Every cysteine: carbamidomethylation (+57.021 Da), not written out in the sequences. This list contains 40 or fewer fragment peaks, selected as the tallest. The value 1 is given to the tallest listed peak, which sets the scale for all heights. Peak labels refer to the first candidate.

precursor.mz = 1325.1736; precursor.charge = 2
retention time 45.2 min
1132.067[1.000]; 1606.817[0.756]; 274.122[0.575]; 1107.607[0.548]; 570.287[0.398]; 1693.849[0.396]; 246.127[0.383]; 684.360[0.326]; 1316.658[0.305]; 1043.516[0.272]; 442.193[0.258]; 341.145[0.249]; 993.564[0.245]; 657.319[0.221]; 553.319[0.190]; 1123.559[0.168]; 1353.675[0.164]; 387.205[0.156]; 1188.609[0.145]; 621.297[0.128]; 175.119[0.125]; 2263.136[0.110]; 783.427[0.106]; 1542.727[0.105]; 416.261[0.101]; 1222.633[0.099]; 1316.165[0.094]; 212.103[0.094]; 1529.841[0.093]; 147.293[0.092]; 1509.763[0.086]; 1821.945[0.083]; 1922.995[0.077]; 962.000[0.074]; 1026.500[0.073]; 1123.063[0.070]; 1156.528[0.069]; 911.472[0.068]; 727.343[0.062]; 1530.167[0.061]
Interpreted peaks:
| m/z | ion |
|---|---|
| 175.119 | y1 +R |
| 416.261 | y3 +QL |
| 553.319 | y4 +H |
| 684.360 | y5 +M |
| 783.427 | y6 +V |
| 993.564 | y8 +PL |
| 1107.607 | y9 +N |
| 1222.633 | y10 +D |
| 1353.675 | y11 +M |
| 1509.763 | y13 +GV |
| 1606.817 | y14 +P |
| 1693.849 | y15 +S |
| 1821.945 | y16 +K |
| 911.472 | y16^2 |
| 1922.995 | y17 +T |
| 962.000 | y17^2 |
| 2263.136 | y20 +PNE |
| 1132.067 | y20^2 |
| 1188.609 | y21^2 +I |
| 274.122 | b2 +CI |
| 387.205 | b3 +I |
| 727.343 | b6 +PNE |
| 1043.516 | b9 +TKS |
| 1542.727 | b14 |
| 1123.063 | y20-H2O^2 |
| 1026.500 | b9-NH3 |
| 246.127 | a2 |
| 1316.165 | parent-H2O^2 |
| 1316.658 | parent-NH3^2 |
| 212.103 | internal PN |
| 341.145 | internal PNE |
| 442.193 | internal PNET |
| 570.287 | internal PNETK |
| 657.319 | internal PNETKS |
| 1123.559 | y20-H2O^2+i |
Match: CIIPNETKSPGVMDNPLVMHQLR
How sure: 0.99
Modifications: only the fixed ones
Elemental formula: C113H189N33O34S3
Monoisotopic mass: 2648.3237 Da
Precursor mass error: +3.4 ppm
Bonds covered: 16 of 22
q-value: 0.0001
Organism: Homo sapiens
Measured neutral mass: 2648.333 Da
Stretches of unproven order: C1-I2, P4-E6, G11-V12, P16-L17, Q21-L22

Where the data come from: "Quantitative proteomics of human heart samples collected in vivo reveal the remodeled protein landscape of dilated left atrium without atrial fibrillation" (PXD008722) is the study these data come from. The sample comes from Homo sapiens. Sample details: material: right atrium biopsy; clinical group: mitral valve regurgitation; fraction: 5. Protease for the digest: trypsin. The instrument was Q Exactive, and the fragmentation method was HCD.